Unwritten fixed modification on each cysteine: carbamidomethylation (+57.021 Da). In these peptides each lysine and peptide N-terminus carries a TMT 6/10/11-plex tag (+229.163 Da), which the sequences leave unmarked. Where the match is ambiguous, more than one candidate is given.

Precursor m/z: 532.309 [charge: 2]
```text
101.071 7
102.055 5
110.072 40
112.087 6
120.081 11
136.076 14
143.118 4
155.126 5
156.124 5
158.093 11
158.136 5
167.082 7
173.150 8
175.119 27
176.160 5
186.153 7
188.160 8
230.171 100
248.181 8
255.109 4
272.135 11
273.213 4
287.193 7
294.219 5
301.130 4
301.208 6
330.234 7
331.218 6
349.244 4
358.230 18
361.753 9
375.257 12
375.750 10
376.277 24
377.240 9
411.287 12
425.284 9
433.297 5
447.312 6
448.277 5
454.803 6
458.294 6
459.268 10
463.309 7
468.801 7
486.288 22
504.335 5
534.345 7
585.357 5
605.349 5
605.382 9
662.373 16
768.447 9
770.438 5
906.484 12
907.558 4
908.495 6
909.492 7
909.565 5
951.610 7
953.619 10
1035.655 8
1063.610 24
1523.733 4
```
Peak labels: 230.171 [intact tag] | 175.119 [y1] | 1063.610 [parent] | 662.373 [b4] | 158.093 [y1-NH3] | 120.081 [Imm-F] | 272.135 [y2-NH3] | 459.268 [y4] | 377.240 [b1] | 458.294 [b2-H2O] | 112.087 [Imm-R-NH3] | 102.055 [Imm-E] | 605.349 [b3] | 349.244 [a1]
Hits:
* FVEGLNR (90%)
Elemental formula: C45[13C]4H79N12[15N]O13; Calculated monoisotopic mass: 1062.6025 Da; Explained intensity: 37%; Backbone bonds with an ion: 4 of 6; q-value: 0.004; Source protein: GATOR1 complex protein DEPDC5 (DEPDC5, O75140); Protein positions: 989-995; Protein's organism: Homo sapiens; Precursor neutral mass: 1062.603 Da

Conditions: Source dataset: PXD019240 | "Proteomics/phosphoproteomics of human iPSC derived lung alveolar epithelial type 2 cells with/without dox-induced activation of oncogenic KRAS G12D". Sample: Homo sapiens. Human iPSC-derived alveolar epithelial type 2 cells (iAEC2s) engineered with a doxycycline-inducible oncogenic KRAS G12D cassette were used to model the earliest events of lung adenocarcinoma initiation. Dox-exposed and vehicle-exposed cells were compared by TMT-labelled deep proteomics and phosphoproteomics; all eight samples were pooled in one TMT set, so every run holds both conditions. Recorded for this sample: strain: iPSC line with NKX2-1 GFP and SFTPC tdTomato reporters; material: iPSC-derived alveolar epithelial type 2 cells; genotype: doxycycline-inducible KRAS G12D in AAVS1; extract: whole proteome; tmt mix: doxycycline vs vehicle. The proteins underwent trypsin digestion. Spectra from Q Exactive HF-X. The peak lists were processed by MaxQuant, which moves fragments of known charge to their 1+ m/z.